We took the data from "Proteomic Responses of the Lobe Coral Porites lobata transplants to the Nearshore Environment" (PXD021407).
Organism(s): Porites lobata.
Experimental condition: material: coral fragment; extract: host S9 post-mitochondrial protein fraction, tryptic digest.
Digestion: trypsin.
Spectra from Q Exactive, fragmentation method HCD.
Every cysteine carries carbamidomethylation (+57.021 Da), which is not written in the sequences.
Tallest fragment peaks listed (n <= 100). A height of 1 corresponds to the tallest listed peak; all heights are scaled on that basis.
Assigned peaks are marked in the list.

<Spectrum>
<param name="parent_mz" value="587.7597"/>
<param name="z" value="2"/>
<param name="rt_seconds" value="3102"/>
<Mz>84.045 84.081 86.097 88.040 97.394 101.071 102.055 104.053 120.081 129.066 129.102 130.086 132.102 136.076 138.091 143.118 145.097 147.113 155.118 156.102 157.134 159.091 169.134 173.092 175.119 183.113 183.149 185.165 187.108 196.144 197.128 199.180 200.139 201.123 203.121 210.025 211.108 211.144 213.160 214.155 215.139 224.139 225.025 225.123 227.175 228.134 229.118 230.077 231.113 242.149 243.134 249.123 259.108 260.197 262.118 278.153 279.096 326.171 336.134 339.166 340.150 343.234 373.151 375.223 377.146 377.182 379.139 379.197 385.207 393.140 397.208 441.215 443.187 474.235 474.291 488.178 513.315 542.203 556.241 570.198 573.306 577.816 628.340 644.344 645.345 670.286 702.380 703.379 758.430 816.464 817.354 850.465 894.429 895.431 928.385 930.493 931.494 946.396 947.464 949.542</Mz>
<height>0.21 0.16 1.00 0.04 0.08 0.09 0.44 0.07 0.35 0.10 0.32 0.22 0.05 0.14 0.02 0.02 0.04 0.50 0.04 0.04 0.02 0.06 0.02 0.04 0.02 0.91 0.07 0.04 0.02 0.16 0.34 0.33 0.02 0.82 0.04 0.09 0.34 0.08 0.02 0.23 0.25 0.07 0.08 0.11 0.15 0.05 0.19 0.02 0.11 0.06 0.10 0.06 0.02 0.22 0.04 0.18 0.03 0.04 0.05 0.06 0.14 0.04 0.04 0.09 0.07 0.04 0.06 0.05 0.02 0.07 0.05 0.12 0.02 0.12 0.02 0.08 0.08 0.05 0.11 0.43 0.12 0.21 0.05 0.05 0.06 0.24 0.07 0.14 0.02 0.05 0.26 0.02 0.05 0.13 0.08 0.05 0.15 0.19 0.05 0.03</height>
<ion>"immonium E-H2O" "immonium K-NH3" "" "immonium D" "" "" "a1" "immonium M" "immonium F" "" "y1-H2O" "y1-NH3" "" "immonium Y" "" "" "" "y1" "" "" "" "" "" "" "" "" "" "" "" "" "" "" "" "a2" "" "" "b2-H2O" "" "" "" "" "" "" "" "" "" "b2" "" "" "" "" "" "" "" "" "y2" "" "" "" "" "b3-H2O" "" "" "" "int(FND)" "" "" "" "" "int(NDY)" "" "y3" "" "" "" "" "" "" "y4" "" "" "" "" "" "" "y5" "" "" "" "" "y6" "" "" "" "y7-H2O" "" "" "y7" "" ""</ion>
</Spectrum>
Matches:
- EVEFNDYMK: high, 99%
Modified residues: none | Molecular formula: C52H75N11O18S | Mass error: +3.1 ppm | Intensity explained: 40% | Cleavages seen: 7 of 8 | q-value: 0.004 | From protein: Peptidase S1 domain-containing protein (PLOB_00020214, A0ABN8RFY5) | Position in protein: 1274-1282 | Species: Porites lobata | Observed mass: 1173.505 Da | Residues the ladder does not order: E1-V2